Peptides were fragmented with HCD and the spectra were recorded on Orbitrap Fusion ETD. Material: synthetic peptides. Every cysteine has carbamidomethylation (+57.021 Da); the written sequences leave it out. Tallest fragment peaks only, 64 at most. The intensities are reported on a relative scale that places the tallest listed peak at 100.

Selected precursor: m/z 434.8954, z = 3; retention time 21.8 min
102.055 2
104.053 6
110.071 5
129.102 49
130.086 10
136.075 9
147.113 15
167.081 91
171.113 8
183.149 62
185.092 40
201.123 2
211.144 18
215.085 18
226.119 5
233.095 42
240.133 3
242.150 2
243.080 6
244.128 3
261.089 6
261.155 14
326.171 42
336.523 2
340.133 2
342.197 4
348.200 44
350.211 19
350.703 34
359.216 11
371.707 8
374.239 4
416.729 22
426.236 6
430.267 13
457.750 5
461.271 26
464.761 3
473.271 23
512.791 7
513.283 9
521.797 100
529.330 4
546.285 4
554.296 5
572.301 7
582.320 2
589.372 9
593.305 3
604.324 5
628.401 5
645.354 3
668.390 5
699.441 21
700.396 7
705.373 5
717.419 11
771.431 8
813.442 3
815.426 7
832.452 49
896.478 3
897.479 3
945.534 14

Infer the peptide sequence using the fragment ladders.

The neutral mass of the precursor (m/z 434.8954, 3+) is 1301.664 Da.

y ions in order from the C-terminus, measured from water plus a proton (19.018):
y1 147.113: +128.095 = K
y2 261.155: +114.042 = N
y3 374.239: +113.084 = L/I
y4 461.271: +87.032 = S
y5 589.372: +128.101 = K
y6 717.419: +128.047 = Q
y7 832.452: +115.033 = D
y8 945.534: +113.082 = L/I
From the last y ion to the intact peptide (MH+): 357.14 = a stretch that the mass alone does not identify

From these steps alone: <gap 357.14>LDQKSLNK. Read L as L or I.

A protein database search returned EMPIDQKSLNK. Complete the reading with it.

357.14 Da is EMP, whose residues add up to 357.136.
The whole peptide comes to 1301.665 Da, against 1301.664 measured.

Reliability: 0.99
Annotation: {"102.055": "a1", "104.053": "Imm-M", "129.102": "y1-H2O", "130.086": "y1-NH3", "147.113": "y1", "183.149": "PI-CO internal", "201.123": "SL internal", "211.144": "PI internal", "233.095": "a2", "243.080": "b2-H2O", "244.128": "y2-NH3", "261.089": "b2", "261.155": "y2", "326.171": "PID internal", "340.133": "b3-H2O", "348.200": "y9 3+", "350.211": "y6-H2O 2+", "350.703": "y6-NH3 2+", "359.216": "y6 2+", "374.239": "y3", "416.729": "y7 2+", "461.271": "y4", "464.761": "y8-NH3 2+", "473.271": "y8 2+", "512.791": "y9-H2O 2+", "513.283": "y9-NH3 2+", "521.797": "y9 2+", "582.320": "PIDQK internal", "589.372": "y5", "700.396": "y6-NH3", "717.419": "y6", "815.426": "y7-NH3", "832.452": "y7", "945.534": "y8"}